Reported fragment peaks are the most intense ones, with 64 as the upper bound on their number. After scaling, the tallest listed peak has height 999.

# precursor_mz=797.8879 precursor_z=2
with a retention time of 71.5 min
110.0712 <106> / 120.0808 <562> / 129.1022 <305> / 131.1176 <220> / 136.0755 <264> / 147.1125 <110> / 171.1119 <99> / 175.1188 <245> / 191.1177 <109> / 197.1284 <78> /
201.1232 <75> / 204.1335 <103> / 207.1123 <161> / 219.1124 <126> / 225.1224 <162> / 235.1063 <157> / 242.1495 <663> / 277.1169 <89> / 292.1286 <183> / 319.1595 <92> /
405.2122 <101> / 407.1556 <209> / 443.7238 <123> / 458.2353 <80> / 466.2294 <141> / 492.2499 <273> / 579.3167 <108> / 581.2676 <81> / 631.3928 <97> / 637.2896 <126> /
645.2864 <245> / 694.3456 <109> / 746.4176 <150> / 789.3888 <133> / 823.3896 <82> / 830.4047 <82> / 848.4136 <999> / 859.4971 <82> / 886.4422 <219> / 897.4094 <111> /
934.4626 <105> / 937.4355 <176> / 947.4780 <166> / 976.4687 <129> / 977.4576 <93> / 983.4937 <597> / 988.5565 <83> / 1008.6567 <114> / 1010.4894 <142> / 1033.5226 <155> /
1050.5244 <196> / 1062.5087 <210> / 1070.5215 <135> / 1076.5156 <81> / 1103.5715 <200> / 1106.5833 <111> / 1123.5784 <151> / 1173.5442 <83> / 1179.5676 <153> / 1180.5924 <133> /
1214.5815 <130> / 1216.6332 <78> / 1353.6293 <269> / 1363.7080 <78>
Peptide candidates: {"IQYQDVPGDIFDGK": "99%"}
Precursor error: -3.9 ppm | Intensity explained: 44% | Bond coverage: 11 of 13 | Neutral mass: 1593.761 Da | Residues the ladder does not order: I1-Q2, P7-G8
Peak assignments: 120.0808 -> immonium F; 129.1022 -> y1-H2O; 136.0755 -> immonium Y; 147.1125 -> y1; 204.1335 -> y2; 225.1224 -> b2-NH3; 242.1495 -> b2; 319.1595 -> y3; 405.2122 -> b3; 407.1556 -> YQD internal; 466.2294 -> y4; 579.3167 -> y5; 645.2864 -> PGDIFD internal; 694.3456 -> y6; 830.4047 -> y8-H2O; 848.4136 -> y8; 947.4780 -> y9; 1062.5087 -> y10; 1173.5442 -> y11-NH3; 1353.6293 -> y12

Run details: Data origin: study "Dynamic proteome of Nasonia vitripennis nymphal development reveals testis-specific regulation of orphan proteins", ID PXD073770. Biological source: Nasonia vitripennis. Digestion of the proteins employed trypsin. Acquisition instrument: Q Exactive HF.